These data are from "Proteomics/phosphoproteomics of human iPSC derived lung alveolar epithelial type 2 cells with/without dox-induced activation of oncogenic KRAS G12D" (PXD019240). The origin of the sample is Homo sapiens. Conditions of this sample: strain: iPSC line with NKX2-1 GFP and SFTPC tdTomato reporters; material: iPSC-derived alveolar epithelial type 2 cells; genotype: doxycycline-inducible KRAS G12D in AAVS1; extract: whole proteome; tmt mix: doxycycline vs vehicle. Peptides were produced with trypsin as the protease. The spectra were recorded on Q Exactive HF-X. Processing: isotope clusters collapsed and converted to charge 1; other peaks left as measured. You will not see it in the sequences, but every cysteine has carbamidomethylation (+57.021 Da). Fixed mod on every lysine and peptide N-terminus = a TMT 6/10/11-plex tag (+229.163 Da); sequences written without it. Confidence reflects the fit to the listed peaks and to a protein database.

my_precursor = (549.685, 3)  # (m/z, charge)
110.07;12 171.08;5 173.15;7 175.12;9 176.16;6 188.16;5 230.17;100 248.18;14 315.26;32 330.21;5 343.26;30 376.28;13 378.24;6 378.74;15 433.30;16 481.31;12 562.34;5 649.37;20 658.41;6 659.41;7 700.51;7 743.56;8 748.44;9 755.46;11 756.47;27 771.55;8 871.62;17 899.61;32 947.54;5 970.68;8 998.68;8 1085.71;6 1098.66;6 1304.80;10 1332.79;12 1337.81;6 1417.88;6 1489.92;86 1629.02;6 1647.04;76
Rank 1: IKAQVSEGK
Confidence in the match: 0.99
Close rivals: none
Formula: C65[13C]12H134N15[15N]3O20
Calculated mass: 1646.0335 Da
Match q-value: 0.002
Species: Homo sapiens
Termini: one end was not made by the enzyme
Order taken from the database: none
Ion assignments: intact tag 230.17, precursor 1647.04, a1 315.26, b4 899.61, b1 343.26, y4 649.37, a4 871.62, y2 433.30, y1 376.28, y8 1304.80, y5 748.44, b5 998.68, a3 743.56, b3 771.55, a5 970.68, b2 700.51, b6 1085.71, y3 562.34, y7 947.54